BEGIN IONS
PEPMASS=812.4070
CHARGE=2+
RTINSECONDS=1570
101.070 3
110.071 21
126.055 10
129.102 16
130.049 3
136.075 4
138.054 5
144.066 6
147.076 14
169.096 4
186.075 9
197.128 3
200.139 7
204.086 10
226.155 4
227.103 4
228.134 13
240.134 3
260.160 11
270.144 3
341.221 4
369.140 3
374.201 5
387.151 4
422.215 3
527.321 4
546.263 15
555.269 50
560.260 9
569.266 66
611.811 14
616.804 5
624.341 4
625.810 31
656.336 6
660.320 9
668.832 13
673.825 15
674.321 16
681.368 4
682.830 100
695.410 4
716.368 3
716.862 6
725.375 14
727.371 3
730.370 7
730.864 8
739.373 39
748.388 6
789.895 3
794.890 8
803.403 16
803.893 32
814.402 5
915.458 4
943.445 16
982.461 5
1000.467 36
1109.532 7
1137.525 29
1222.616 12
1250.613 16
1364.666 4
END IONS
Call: EEQLRASEGHLNLQ
P(correct): 99%
PTMs: none | Chemical formula: C67H110N22O25 | Calculated mass: 1622.8012 Da | Share of listed intensity explained: 71% | Backbone bonds with an ion: 10 of 13 | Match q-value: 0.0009 | Protein: Calponin (LOC103513027, A0A1S3D7F8) | Protein positions: 135-148 | Species: Diaphorina citri | Precursor neutral mass: 1622.799 Da | Order not fixed by the main ion series: E1-Q3, L4-R5
Ions assigned: [(101.070, "Imm-Q"), (110.071, "Imm-H"), (130.049, "y1-NH3"), (147.076, "y1"), (200.139, "internal LN-CO"), (228.134, "internal LN"), (260.160, "y2"), (341.221, "internal LNL"), (369.140, "b3-H2O"), (374.201, "y3"), (387.151, "b3"), (422.215, "internal GHLN"), (560.260, "b10-H2O++"), (569.266, "b10++"), (616.804, "b11-H2O++"), (624.341, "y5"), (625.810, "b11++"), (656.336, "b5"), (673.825, "b12-H2O++"), (674.321, "b12-NH3++"), (681.368, "y6"), (682.830, "b12++"), (727.371, "b6"), (730.370, "b13-H2O++"), (730.864, "b13-NH3++"), (739.373, "b13++"), (803.403, "precursor-H2O++"), (803.893, "precursor-NH3++"), (814.402, "b7"), (943.445, "b8"), (982.461, "b9-H2O"), (1000.467, "b9"), (1109.532, "a10"), (1137.525, "b10"), (1222.616, "a11"), (1250.613, "b11"), (1364.666, "b12")]

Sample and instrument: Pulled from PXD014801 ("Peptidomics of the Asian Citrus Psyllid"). Material from Diaphorina citri was analysed. Was there a digestion step? No, the peptides were measured without protease treatment. MS/MS acquired on Orbitrap Fusion Lumos.